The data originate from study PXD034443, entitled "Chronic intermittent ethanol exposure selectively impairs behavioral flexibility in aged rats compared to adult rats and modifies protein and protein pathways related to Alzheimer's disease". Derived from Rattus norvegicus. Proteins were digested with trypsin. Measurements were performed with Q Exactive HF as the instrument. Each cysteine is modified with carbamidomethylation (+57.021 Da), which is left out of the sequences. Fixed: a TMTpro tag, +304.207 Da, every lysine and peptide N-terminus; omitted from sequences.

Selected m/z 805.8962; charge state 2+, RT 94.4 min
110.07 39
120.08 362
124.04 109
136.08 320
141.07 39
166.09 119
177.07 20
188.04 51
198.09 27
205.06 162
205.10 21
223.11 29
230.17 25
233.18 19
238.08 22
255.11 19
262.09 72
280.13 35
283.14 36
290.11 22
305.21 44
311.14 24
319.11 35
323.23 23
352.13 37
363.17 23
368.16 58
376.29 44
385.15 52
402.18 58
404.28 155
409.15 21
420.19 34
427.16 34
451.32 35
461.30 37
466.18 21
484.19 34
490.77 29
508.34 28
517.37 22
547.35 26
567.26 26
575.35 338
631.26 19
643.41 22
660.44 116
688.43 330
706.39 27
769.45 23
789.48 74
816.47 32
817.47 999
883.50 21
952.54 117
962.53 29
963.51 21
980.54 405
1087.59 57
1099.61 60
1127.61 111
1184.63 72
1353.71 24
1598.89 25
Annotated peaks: y1 = 166.09, y2 = 223.11, y3 = 280.13, y4 = 427.16, y5 = 484.19, y6 = 631.26, b1 = 404.28, b2 = 461.30, b3 = 575.35, b4 = 688.43, b5 = 817.47, b6 = 980.54, b7 = 1127.61, b8 = 1184.63, y2-18 = 205.10, y4-64 = 363.17, y4-18 = 409.15, y5-64 = 420.19, y6-64 = 567.26, b6-18 = 962.53, b6-17 = 963.51, a1 = 376.29, a3 = 547.35, a4 = 660.44, a5 = 789.48, a6 = 952.54, a7 = 1099.61, internal GM(ox)-28 = 177.07, internal GM(ox) = 205.06, internal GM(ox)G = 262.09, internal YF-28 = 283.14, internal YF = 311.14, internal GM(ox)GG = 319.11, internal FGM(ox) = 352.13, internal YFG = 368.16, Imm-F = 120.08, Imm-Y = 136.08, tag ion = 305.21
Call: VGNIEYFGM(ox)GGF - confident, 99%
Formula: C68[13C]7H108N14[15N]2O21S | Calculated mass: 1609.7771 Da | Mass error: +0.5 ppm | Intensity explained: 84% | Backbone bonds with an ion: 11 of 11 | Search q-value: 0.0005 | Protein: Sodium/potassium-transporting ATPase subunit beta-1 (Atp1b1, P07340) | Position in protein: 225-236 | Observed mass: 1609.778 Da | Cleavage: one end was not made by the enzyme